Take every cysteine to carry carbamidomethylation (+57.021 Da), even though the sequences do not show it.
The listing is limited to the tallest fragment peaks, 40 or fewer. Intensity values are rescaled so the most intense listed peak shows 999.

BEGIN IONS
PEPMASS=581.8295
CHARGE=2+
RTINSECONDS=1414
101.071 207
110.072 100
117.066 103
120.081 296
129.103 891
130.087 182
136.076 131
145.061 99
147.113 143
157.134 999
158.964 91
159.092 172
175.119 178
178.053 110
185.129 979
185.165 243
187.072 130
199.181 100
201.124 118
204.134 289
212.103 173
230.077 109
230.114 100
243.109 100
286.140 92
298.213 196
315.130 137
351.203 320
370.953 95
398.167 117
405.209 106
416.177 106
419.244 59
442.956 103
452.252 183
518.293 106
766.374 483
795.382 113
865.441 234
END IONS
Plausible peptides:
* ALIVGEQTFGK (confidence 99%)
Modifications: none | Molecular formula: C53H87N13O16 | Calculated monoisotopic mass: 1161.6394 Da | Mass error: +4.4 ppm | Residues whose order the peaks leave open: A1-L2, G5-Q7
Marked peaks: {"imm(Q)": 101.07, "imm(F)": 120.08, "y1-H2O": 129.10, "y1-NH3": 130.09, "y1": 147.11, "a2": 157.13, "b2": 185.13, "internal-GE": 187.07, "y2": 204.13, "internal-QT-H2O": 212.10, "internal-QT": 230.11, "internal-VGE": 286.14, "b3": 298.21, "internal-GEQ": 315.13, "y3": 351.20, "internal-GEQT": 416.18, "y4": 452.25, "y7": 766.37, "y8": 865.44}

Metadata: Digested with trypsin. Analysis was carried out on Q Exactive.